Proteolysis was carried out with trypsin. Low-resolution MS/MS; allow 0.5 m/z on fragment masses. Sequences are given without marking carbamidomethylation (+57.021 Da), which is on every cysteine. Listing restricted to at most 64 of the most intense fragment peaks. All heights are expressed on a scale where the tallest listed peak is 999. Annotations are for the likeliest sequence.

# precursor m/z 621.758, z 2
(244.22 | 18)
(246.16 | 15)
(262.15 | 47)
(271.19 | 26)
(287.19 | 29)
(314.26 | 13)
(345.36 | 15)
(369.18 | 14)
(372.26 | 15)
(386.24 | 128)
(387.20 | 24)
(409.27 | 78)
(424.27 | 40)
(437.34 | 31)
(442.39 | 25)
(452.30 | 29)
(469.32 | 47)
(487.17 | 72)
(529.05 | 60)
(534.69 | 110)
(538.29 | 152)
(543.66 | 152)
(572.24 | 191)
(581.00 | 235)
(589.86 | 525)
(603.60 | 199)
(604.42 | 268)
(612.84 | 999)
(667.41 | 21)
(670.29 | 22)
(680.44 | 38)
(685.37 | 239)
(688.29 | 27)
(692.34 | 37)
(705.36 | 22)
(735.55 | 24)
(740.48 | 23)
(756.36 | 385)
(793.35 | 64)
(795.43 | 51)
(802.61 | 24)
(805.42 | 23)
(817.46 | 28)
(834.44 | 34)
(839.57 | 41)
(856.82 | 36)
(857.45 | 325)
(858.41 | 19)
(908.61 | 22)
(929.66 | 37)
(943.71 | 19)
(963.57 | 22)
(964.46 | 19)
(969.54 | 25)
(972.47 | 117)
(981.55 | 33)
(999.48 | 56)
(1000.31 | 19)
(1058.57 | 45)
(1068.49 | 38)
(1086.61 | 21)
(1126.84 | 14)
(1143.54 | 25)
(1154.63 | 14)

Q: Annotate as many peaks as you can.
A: y2-H2O 244.22, y2 262.15, b3 271.19, b4-NH3 369.18, b4 386.24, b4 iso1 387.20, y3 409.27, b5-H2O 469.32, y9-H2O^2 534.69, y4 538.29, y9^2 543.66, y10^2 572.24, precursor-H2O^2 612.84, y5-H2O 667.41, y5 685.37, b7-NH3 688.29, b7 705.36, y6 756.36, b8-NH3 817.46, b8 834.44, y7 857.45, y7 iso1 858.41, y8 972.47, b9 981.55, y9 1086.61, y10 1143.54

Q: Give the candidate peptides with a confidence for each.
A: VGNDTAM[Oxidation]EM[Oxidation]SR - 99%

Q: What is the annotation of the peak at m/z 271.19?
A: m/z 271.19 corresponds to b3, i.e. the first 3 residues (VGN), charge 1+.

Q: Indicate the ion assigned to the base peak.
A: The peak at m/z 612.84 belongs to precursor-H2O^2, i.e. the whole peptide after loss of water.